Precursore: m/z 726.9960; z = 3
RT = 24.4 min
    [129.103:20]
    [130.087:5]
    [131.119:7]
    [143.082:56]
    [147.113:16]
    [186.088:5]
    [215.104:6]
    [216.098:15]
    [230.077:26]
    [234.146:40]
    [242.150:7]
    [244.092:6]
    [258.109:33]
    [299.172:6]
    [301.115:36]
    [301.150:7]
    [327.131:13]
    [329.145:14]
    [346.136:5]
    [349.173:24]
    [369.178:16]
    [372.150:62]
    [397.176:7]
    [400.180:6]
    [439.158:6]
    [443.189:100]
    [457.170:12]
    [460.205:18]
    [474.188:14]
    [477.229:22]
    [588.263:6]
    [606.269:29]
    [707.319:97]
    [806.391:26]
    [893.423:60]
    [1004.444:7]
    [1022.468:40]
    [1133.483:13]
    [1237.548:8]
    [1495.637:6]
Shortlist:
1) (carb)-VDNALQSGNSQESVTEQDSK - 0.85
Chemical formula: C85H139N27O40
Monoisotopic mass: 2177.9673 Da
Matched intensity: 88%
Bonds covered: 15 of 19
Observed mass: 2177.966 Da
Fragment ions:
    [129.103:20] = y1-H2O
    [130.087:5] = y1-NH3
    [131.119:7] = ?
    [143.082:56] = b1
    [147.113:16] = y1
    [186.088:5] = internal NA
    [215.104:6] = ?
    [216.098:15] = internal QS
    [230.077:26] = internal DN
    [234.146:40] = y2
    [242.150:7] = internal LQ
    [244.092:6] = internal QD
    [258.109:33] = b2
    [299.172:6] = internal NAL
    [301.115:36] = internal DNA
    [301.150:7] = ?
    [327.131:13] = ?
    [329.145:14] = ?
    [346.136:5] = internal SGNS
    [349.173:24] = y3
    [369.178:16] = ?
    [372.150:62] = b3
    [397.176:7] = ?
    [400.180:6] = ?
    [439.158:6] = ?
    [443.189:100] = b4
    [457.170:12] = ?
    [460.205:18] = y4-NH3
    [474.188:14] = ?
    [477.229:22] = y4
    [588.263:6] = y5-H2O
    [606.269:29] = y5
    [707.319:97] = y6
    [806.391:26] = y7
    [893.423:60] = y8
    [1004.444:7] = y9-H2O
    [1022.468:40] = y9
    [1133.483:13] = y10-NH3
    [1237.548:8] = y11
    [1495.637:6] = y14

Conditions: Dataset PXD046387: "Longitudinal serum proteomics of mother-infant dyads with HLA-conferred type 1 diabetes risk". Organism of origin: Homo sapiens. Sample details: material: serum; clinical group: HLA-conferred type 1 diabetes risk. Protein cleavage by trypsin. Fragmentation by HCD; spectra measured on Q Exactive HF.